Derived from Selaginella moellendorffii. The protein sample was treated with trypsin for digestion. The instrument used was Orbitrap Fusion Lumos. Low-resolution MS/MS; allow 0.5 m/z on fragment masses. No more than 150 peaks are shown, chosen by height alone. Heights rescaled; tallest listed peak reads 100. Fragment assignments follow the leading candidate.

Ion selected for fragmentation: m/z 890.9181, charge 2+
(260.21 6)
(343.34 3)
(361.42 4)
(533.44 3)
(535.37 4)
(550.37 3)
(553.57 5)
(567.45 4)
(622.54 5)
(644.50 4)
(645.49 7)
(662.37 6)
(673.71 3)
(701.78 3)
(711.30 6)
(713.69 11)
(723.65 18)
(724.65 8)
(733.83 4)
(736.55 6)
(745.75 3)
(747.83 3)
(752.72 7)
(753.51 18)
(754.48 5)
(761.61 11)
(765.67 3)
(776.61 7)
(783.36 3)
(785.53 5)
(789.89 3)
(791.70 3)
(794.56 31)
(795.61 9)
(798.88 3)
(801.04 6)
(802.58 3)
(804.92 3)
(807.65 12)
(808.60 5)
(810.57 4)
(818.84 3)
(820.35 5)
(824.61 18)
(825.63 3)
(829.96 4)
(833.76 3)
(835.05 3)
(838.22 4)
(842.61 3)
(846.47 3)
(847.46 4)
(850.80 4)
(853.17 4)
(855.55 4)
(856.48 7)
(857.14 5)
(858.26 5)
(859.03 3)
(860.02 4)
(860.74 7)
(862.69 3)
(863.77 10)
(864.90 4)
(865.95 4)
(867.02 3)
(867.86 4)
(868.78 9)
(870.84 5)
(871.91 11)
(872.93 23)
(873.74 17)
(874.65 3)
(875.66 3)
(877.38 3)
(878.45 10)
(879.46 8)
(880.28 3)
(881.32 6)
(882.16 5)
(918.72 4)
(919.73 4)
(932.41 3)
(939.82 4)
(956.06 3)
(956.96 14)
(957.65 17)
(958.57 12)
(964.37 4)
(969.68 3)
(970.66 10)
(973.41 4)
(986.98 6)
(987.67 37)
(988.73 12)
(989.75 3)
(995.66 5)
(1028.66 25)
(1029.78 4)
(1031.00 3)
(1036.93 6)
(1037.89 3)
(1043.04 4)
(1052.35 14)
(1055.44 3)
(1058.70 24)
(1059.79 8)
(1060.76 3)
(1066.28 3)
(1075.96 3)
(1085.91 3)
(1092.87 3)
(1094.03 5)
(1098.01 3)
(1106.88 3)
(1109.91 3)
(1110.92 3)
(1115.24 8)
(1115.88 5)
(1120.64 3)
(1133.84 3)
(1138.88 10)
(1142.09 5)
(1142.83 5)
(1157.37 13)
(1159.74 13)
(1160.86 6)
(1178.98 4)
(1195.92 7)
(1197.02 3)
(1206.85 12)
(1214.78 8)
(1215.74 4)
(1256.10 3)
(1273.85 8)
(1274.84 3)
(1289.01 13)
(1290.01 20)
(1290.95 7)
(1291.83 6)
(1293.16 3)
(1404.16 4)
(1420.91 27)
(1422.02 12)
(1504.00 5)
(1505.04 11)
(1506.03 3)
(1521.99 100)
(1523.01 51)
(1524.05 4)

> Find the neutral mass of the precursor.
The value is 1779.822 Da, the product of (m/z − 1.00728) and 2.

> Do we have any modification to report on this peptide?
The answer is no.

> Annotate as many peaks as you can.
b14	1521.99
b14 13C	1523.01
b9	987.67
y8	794.56
b13	1420.91
y10	1028.66
b10	1058.70
b7	753.51
y7	723.65
b8	824.61
y9	957.65
b11	1159.74
b8-NH3	807.65
b9 13C	988.73
b13 13C	1422.02
y9 13C	958.57
b9-NH3	970.66
y8 13C	795.61
y7 13C	724.65
b12	1273.85
y11	1214.78
b10 13C	1059.79
y8-H2O	776.61
b7-NH3	736.55
b11 13C	1160.86
y3	260.21
b7 13C	754.48
b8-NH3 13C	808.60
y6	622.54
y11 13C	1215.74
y4	361.42
y10 13C	1029.78
b6	567.45
b12 13C	1274.84
b8 13C	825.63
b6-NH3	550.37
y4-H2O	343.34
b9-H2O	969.68

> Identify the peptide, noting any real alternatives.
PVANNAWAYATNFTPGS, probability 99%

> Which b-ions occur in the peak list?
b6, b7, b8, b9, b10, b11, b12, b13 and b14.

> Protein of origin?
Chlorophyll a-b binding protein, chloroplastic (Lhcb1-2, D8QN27), residues 256 to 272 (not unique: other genes encoding it, 1).

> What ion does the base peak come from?
Assignment for m/z 1521.99: b14, i.e. the first 14 residues (PVANNAWAYATNFT), charge 1+.